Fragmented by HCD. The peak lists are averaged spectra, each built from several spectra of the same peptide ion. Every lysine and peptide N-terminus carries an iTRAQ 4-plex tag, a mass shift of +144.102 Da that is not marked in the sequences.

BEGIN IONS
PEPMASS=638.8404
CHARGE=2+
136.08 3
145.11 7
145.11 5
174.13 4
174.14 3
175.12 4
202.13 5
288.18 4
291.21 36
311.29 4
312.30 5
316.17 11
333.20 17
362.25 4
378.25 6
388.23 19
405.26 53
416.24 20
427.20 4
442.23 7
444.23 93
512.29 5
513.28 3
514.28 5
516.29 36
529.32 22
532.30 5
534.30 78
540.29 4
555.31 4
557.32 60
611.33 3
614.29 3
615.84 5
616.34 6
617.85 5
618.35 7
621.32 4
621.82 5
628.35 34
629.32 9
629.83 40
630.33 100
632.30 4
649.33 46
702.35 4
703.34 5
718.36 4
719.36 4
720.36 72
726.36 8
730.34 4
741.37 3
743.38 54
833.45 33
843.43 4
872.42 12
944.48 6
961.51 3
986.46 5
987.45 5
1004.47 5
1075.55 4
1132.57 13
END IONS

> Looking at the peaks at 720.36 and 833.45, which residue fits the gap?
Measured gap 113.09 versus residue mass 113.08: a match to leucine or isoleucine (L/I).

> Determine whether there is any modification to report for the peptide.
Modifications to report: none.

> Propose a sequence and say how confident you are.
GNQLADENK
Assignment confidence: secure, 99%

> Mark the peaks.
291.21 y1, 405.26 y2, 534.30 y3, 649.33 y4, 720.36 y5, 833.45 y6, 961.51 y7, 1075.55 y8, 316.17 b2, 444.23 b3, 557.32 b4, 628.35 b5, 743.38 b6, 872.42 b7, 986.46 b8, 388.23 y2-NH3, 516.29 y3-H2O, 632.30 y4-NH3, 702.35 y5-H2O, 703.34 y5-NH3, 944.48 y7-NH3, 427.20 b3-NH3, 540.29 b4-NH3, 611.33 b5-NH3, 726.36 b6-NH3, 288.18 a2, 416.24 a3, 529.32 a4, 629.83 prec-H2O++, 630.33 prec-NH3++, 145.11 tag ion, 987.45 b8 13C

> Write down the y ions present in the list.
y1, y2, y3, y4, y5, y6, y7 and y8.

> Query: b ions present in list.
b2, b3, b4, b5, b6, b7 and b8.

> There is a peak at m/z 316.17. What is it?
The peak at m/z 316.17 comes from b2, that is, the first 2 residues (GN), charge 1+.